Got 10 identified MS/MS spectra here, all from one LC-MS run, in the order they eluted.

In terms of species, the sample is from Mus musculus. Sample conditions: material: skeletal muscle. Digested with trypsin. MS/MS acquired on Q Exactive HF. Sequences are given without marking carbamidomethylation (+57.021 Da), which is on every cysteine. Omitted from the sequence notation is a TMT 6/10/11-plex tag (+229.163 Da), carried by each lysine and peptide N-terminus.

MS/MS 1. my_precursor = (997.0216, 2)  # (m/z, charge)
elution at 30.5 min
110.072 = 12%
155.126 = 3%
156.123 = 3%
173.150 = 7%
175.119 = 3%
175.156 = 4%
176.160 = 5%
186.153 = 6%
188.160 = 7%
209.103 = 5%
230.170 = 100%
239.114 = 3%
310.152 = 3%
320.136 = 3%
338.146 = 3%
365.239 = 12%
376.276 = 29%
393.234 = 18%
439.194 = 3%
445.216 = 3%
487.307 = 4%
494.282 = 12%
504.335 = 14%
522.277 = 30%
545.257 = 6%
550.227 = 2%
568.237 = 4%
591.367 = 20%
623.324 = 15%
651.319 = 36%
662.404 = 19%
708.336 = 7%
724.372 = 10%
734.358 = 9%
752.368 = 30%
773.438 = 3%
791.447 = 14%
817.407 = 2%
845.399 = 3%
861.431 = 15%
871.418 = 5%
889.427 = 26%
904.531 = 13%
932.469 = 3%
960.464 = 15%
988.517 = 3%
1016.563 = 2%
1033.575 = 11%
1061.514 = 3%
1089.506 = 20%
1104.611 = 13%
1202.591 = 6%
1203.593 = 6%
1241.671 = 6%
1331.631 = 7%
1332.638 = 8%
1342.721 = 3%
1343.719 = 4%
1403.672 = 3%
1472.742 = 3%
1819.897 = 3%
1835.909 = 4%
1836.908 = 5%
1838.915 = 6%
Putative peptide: YEETHAELEASQK
Assignment confidence: 0.99
Explained peaks:
  230.170 intact tag
  651.319 b3+
  522.277 b2+
  752.368 b4+
  376.276 y1+
  889.427 b5+
  1089.506 b7+
  591.367 y3+
  662.404 y4+
  393.234 b1+
  861.431 a5+
  623.324 a3+
  960.464 b6+
  504.335 y2+
  791.447 y5+
  1104.611 y8+
  904.531 y6+
  110.072 Imm-H
  365.239 a1+
  494.282 a2+
  1033.575 y7+
  724.372 a4+
  734.358 b4-H2O+
  1332.638 b9+ isotope
  1331.631 b9+
  1203.593 b8+ isotope
  1241.671 y9+
  1202.591 b8+
  545.257 b7++
  209.103 int(HA)
  871.418 b5-H2O+
  1343.719 y10+ isotope
  487.307 y2-NH3+
  338.146 int(HAE)
  1061.514 a7+
  439.194 int(ETHA)
  320.136 int(HAE-H2O)
  239.114 int(TH)
  1342.721 y10+
  773.438 y5-H2O+
  310.152 int(THA)
  932.469 a6+

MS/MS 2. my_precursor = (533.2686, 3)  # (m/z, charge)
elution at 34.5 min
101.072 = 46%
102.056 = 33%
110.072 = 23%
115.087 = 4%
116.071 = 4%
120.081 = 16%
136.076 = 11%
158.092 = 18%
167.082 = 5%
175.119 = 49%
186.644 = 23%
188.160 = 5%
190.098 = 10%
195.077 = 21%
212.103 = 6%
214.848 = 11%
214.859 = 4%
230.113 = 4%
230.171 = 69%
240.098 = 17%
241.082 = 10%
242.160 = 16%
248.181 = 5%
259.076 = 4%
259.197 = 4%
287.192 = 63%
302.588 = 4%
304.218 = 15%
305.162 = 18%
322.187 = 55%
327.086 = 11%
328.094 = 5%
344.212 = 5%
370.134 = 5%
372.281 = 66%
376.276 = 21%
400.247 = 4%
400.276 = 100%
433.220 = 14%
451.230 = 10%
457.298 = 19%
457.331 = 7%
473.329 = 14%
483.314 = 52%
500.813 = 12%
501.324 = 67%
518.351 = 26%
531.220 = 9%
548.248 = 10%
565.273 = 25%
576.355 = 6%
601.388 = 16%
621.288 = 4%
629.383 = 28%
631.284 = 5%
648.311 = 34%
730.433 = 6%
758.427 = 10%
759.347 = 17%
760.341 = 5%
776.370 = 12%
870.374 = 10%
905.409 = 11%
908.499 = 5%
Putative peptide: GITQEQM(+15.99)NEFR
Assignment confidence: 0.99
Explained peaks:
  400.276 b2+
  230.171 intact tag
  501.324 b3+
  372.281 a2+
  287.192 b1+
  322.187 y2+
  483.314 b3-H2O+
  175.119 y1+
  101.072 Imm-Q
  648.311 y5-CH4SO+
  102.056 Imm-E
  629.383 b4+
  565.273 y4+
  305.162 y2-NH3+
  158.092 y1-NH3+
  120.081 Imm-F
  601.388 a4+
  473.329 a3+
  433.220 y3-H2O+
  776.370 y6-CH4SO+
  905.409 y7-CH4SO+
  548.248 y4-NH3+
  451.230 y3+
  758.427 b5+
  212.103 int(TQ-H2O)
  730.433 a5+
  230.113 int(TQ)
  259.197 a1+

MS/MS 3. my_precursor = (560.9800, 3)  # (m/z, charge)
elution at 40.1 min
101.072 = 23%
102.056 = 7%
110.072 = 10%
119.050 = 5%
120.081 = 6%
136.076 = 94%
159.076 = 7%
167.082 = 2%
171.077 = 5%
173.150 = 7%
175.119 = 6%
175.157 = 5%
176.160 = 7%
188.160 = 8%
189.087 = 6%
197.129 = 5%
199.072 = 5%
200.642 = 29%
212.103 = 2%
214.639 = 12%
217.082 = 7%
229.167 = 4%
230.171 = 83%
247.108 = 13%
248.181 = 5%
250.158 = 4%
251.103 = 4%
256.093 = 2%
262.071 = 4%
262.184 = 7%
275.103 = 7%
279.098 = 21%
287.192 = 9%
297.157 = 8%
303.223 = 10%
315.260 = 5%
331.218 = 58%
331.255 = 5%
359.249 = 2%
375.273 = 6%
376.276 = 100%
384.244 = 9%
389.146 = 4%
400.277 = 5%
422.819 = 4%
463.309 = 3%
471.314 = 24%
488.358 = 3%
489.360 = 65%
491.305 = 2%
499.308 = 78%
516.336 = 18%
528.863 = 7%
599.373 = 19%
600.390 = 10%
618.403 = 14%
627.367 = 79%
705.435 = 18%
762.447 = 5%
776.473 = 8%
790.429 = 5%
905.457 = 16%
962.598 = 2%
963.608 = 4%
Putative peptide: TPAQYDASELK
Assignment confidence: 0.99
Explained peaks:
  376.276 y1+
  136.076 Imm-Y
  230.171 intact tag
  627.367 b4+
  499.308 b3+
  489.360 y2+
  331.218 b1+
  471.314 a3+
  101.072 Imm-Q
  279.098 int(YD)
  599.373 a4+
  705.435 y4+
  905.457 b6+
  618.403 y3+
  303.223 a1+
  600.390 y3-H2O+
  297.157 int(PAQ)
  776.473 y5+
  159.076 int(AS)
  102.056 Imm-E
  217.082 int(SE)
  189.087 int(SE-CO)
  790.429 b5+
  199.072 int(SE-H2O)
  400.277 a2+
  251.103 int(YD-CO)
  359.249 y1-NH3+

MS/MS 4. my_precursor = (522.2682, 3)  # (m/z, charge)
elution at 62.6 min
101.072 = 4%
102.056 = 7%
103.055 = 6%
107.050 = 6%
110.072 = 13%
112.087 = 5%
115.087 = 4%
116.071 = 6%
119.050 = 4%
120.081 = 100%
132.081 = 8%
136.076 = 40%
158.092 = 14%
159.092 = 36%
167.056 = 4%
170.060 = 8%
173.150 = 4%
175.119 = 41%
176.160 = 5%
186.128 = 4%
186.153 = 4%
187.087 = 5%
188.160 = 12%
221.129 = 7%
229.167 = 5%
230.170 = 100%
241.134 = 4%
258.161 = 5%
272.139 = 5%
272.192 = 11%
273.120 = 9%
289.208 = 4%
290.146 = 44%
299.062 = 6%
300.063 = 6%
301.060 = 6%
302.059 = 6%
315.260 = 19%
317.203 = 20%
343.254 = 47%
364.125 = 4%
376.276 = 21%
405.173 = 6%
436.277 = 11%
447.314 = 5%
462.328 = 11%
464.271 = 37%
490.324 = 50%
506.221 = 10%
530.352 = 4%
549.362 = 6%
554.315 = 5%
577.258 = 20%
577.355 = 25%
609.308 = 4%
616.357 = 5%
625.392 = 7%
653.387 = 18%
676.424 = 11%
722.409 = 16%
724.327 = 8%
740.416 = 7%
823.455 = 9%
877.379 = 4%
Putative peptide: LFYSTFATDDR
Assignment confidence: 0.99
Explained peaks:
  230.170 intact tag
  120.081 Imm-F
  490.324 b2+
  343.254 b1+
  290.146 y2+
  175.119 y1+
  136.076 Imm-Y
  577.258 y5+
  315.260 a1+
  653.387 b3+
  722.409 b4-H2O+
  158.092 y1-NH3+
  462.328 a2+
  506.221 y4+
  273.120 y2-NH3+
  823.455 b5-H2O+
  724.327 y6+
  625.392 a3+
  740.416 b4+
  405.173 y3+
  112.087 Imm-R-NH3

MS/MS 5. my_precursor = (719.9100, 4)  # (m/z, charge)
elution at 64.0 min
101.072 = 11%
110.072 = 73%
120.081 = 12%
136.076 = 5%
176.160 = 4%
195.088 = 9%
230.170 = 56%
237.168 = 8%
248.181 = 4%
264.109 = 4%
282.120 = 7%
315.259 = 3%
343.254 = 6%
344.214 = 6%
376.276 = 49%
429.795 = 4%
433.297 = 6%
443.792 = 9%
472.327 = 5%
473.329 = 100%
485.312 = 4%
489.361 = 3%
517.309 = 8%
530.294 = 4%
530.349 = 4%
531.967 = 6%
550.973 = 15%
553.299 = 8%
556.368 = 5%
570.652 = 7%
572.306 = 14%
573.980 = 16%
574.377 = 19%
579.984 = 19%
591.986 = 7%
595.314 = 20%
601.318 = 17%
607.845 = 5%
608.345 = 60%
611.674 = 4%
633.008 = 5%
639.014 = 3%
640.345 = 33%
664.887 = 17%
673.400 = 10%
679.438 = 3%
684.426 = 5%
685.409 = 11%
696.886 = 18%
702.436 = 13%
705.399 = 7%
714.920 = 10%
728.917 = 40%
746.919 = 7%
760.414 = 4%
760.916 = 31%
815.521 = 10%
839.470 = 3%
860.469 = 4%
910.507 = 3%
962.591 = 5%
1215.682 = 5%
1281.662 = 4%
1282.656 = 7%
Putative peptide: LKGEM(+15.99)MDLQHGSLFLQTPK
Assignment confidence: 0.90
Close rivals: LKGEMM(+15.99)DLQHGSLFLQTPK, probability 0.05
These differ only in where the modification sits.
Explained peaks for the leading candidate:
  473.329 y2+
  110.072 Imm-H
  230.170 intact tag
  376.276 y1+
  640.345 b7++
  760.916 b9++
  574.377 y3+
  696.886 b8++
  601.318 b12+++
  572.306 b11+++
  702.436 y4+
  120.081 Imm-F
  101.072 Imm-Q
  685.409 y4-NH3+
  815.521 y5+
  195.088 int(HG)
  443.792 b4++
  553.299 b10+++
  237.168 y2++
  517.309 b5++
  282.120 int(HGS)
  343.254 b1+
  684.426 y4-H2O+
  1215.682 b7-CH4SO+
  962.591 y6+
  556.368 y3-H2O+
  264.109 int(HGS-H2O)
  639.014 b13+++
  315.259 a1+

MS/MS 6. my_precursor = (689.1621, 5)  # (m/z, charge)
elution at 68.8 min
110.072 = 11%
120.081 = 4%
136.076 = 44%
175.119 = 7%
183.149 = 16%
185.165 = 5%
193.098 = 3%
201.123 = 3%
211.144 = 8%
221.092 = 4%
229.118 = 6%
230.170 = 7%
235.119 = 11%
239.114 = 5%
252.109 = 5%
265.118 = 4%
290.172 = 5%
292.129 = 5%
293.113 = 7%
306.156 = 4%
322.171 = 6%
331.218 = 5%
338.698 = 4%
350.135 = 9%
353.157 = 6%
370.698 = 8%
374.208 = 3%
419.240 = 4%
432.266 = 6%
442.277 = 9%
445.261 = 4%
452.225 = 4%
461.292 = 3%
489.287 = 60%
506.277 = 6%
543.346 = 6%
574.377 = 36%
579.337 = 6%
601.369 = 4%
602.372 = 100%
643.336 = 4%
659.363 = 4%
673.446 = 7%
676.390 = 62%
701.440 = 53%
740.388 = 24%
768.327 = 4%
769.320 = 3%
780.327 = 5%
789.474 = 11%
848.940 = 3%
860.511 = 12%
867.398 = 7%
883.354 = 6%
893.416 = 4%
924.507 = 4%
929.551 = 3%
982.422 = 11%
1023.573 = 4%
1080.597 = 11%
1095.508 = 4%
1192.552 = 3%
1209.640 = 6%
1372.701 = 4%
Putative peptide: TTGIVLDSGDGVTHNVPIYEGYALPHAIM(+15.99)R
Assignment confidence: 0.90
Explained peaks:
  602.372 b4+
  676.390 y6-CH4SO+
  489.287 b3+
  701.440 b5+
  136.076 Imm-Y
  574.377 a4+
  740.388 y6+
  183.149 int(PI-CO)
  860.511 y8-CH4SO+
  110.072 Imm-H
  235.119 int(PH)
  1080.597 y10-CH4SO+
  789.474 y7-CH4SO+
  350.135 int(YEG)
  442.277 y4-CH4SO+
  211.144 int(PI)
  370.698 y6++
  293.113 int(YE)
  673.446 a5+
  230.170 intact tag
  175.119 y1+
  353.157 int(THN)
  229.118 int(LD)
  506.277 y4+
  432.266 b2+
  322.171 y5++
  1209.640 y11-CH4SO+
  579.337 y5-CH4SO+
  331.218 b1+
  252.109 int(HN)
  290.172 y5-CH4SO++
  239.114 int(TH)
  292.129 int(GYA)
  1372.701 y12-CH4SO+
  338.698 y6-CH4SO++
  265.118 int(YE-CO)
  924.507 y8+
  1023.573 y9-CH4SO+
  452.225 int(VTHN)
  221.092 int(GY)
  306.156 int(PHA)
  419.240 int(ALPH)
  643.336 y5+
  374.208 int(PIY)
  929.551 b7+
  201.123 int(VT)
  193.098 int(GY-CO)
  461.292 a3+
  848.940 b15++

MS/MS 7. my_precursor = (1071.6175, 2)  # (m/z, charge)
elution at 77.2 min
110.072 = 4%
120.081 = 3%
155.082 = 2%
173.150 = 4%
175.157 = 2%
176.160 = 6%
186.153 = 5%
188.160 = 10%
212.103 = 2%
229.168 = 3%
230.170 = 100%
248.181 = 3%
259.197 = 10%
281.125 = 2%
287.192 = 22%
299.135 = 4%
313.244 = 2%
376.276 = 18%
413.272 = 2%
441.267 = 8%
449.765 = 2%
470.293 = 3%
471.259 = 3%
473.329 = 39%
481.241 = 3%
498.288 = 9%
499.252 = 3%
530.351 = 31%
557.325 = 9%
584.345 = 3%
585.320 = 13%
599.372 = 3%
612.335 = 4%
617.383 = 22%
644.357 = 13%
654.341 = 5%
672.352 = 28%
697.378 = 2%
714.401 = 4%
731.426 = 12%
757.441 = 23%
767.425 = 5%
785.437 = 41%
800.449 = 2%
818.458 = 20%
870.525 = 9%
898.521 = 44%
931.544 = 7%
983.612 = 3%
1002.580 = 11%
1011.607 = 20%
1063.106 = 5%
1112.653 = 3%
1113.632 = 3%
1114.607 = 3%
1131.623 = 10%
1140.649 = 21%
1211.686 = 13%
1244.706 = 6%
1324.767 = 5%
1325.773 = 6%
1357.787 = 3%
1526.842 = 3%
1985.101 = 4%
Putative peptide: GPGGSSLLIEALSNSGPK
Assignment confidence: 0.99
Explained peaks:
  230.170 intact tag
  898.521 b8+
  785.437 b7+
  473.329 y2+
  530.351 y3+
  672.352 b6+
  757.441 a7+
  617.383 y4+
  287.192 b1+
  1140.649 b10+
  818.458 y6+
  1011.607 b9+
  376.276 y1+
  1211.686 b11+
  585.320 b5+
  644.357 a6+
  731.426 y5+
  1002.580 y8+
  1131.623 y9+
  259.197 a1+
  557.325 a5+
  870.525 a8+
  498.288 b4+
  441.267 b3+
  931.544 y7+
  1244.706 y10+
  1325.773 b12+ isotope
  1324.767 b12+
  654.341 b6-H2O+
  767.425 b7-H2O+
  1063.106 precursor-NH3++
  299.135 int(PGGS)
  714.401 y5-NH3+
  470.293 a4+
  983.612 a9+
  599.372 y4-H2O+
  1357.787 y11+
  1112.653 a10+
  499.252 int(PGGSSL)
  413.272 a3+
  155.082 int(PG)
  800.449 y6-H2O+
  212.103 int(PGG)

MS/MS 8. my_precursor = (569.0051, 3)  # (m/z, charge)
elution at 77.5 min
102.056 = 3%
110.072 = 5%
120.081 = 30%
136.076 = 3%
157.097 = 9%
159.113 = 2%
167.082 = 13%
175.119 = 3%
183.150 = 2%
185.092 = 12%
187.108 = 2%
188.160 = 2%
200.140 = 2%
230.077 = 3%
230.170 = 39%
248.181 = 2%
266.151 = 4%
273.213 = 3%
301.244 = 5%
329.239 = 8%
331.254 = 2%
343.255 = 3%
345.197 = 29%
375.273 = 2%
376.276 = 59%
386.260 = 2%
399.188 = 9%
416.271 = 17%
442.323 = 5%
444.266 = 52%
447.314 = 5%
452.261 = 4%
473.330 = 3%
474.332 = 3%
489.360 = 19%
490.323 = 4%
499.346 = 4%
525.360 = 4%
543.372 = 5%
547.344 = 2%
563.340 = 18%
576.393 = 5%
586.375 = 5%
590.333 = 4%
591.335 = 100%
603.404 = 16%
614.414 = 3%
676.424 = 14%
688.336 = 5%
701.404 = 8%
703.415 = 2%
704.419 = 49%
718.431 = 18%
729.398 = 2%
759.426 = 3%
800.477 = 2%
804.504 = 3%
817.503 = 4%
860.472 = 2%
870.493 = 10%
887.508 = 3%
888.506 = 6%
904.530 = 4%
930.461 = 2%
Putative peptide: DVFLPSVDNLK
Assignment confidence: 0.99
Explained peaks:
  591.335 b3+
  376.276 y1+
  444.266 b2+
  704.419 b4+
  230.170 intact tag
  120.081 Imm-F
  345.197 b1+
  489.360 y2+
  563.340 a3+
  718.431 y4+
  416.271 a2+
  603.404 y3+
  676.424 a4+
  167.082 int(PS-H2O)
  185.092 int(PS)
  870.493 b6-H2O+
  399.188 int(PSVD)
  157.097 int(PS-CO)
  701.404 y4-NH3+
  888.506 b6+
  586.375 y3-NH3+
  904.530 y6+
  817.503 y5+
  230.077 int(DN)
  887.508 y6-NH3+
  159.113 int(SV-CO)
  187.108 int(SV)
  800.477 y5-NH3+

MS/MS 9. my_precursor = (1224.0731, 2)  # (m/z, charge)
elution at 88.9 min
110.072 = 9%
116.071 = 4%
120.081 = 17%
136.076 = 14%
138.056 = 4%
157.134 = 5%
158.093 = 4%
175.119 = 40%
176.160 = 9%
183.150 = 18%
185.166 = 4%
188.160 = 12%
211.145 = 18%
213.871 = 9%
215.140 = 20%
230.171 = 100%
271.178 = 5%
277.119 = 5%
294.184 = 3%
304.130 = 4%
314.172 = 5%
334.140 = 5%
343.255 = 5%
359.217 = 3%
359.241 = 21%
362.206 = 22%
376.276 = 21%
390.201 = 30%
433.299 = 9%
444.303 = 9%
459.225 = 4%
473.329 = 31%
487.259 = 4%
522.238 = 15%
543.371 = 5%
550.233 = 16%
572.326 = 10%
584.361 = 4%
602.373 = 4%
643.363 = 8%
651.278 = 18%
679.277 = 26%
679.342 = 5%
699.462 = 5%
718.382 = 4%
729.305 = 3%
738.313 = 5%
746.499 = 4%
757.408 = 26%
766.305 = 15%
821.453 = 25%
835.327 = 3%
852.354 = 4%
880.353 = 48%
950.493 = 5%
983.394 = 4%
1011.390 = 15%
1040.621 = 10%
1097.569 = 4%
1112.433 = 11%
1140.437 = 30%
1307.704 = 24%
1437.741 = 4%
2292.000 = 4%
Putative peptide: CCESNMEPLFEGYIEALR
Assignment confidence: 0.99
Explained peaks:
  230.171 intact tag
  880.353 b5+
  175.119 y1+
  1140.437 b7+
  390.201 b1+
  679.277 b3+
  821.453 y7+
  1307.704 y11+
  362.206 a1+
  359.241 y3+
  651.278 a3+
  183.150 int(PL-CO)
  211.145 int(PL)
  120.081 Imm-F
  550.233 b2+
  766.305 b4+
  1011.390 b6+
  522.238 a2+
  136.076 Imm-Y
  271.178 y2-NH3+
  277.119 int(FE)
  334.140 int(FEG)
  950.493 y8+
  738.313 a4+
  314.172 int(IEA)
  158.093 y1-NH3+
  852.354 a5+
  487.259 int(EPLF)
  983.394 a6+
  1097.569 y9+

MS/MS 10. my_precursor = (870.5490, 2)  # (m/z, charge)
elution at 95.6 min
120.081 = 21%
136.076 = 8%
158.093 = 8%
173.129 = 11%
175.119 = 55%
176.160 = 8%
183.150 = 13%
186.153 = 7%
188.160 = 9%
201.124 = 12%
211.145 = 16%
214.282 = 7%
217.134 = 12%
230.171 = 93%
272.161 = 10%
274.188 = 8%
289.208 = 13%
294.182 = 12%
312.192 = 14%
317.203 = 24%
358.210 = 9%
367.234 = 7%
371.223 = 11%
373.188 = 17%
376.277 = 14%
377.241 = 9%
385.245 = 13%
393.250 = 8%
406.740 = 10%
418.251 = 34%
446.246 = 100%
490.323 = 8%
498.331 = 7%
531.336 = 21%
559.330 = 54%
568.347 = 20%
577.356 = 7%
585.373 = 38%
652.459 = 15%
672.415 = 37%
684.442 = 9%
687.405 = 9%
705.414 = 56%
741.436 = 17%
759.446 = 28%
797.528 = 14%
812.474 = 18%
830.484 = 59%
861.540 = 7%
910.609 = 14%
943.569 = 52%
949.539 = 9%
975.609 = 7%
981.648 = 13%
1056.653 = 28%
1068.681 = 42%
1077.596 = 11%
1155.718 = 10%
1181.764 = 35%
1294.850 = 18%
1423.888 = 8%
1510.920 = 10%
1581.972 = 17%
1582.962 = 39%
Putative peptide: SEILSAILVPLTVR
Assignment confidence: 0.99
Explained peaks:
  446.246 b2+
  230.171 intact tag
  830.484 b6+
  175.119 y1+
  559.330 b3+
  943.569 b7+
  1068.681 y10+
  585.373 y5+
  672.415 b4+
  1181.764 y11+
  418.251 a2+
  759.446 b5+
  1056.653 b8+
  317.203 b1+
  531.336 a3+
  568.347 y5-NH3+
  1294.850 y12+
  812.474 b6-H2O+
  741.436 b5-H2O+
  211.145 int(PL)
  910.609 y8+
  312.192 int(PLT)
  797.528 y7+
  289.208 a1+
  183.150 int(PL-CO)
  981.648 y9+
  385.245 int(ILSA)
  294.182 int(PLT-H2O)
  201.124 int(LS)
  173.129 int(LS-CO)
  272.161 int(LSA)
  1155.718 b9+
  684.442 y6+
  358.210 y3-NH3+
  1423.888 y13+
  158.093 y1-NH3+
  274.188 y2+
  861.540 precursor-H2O++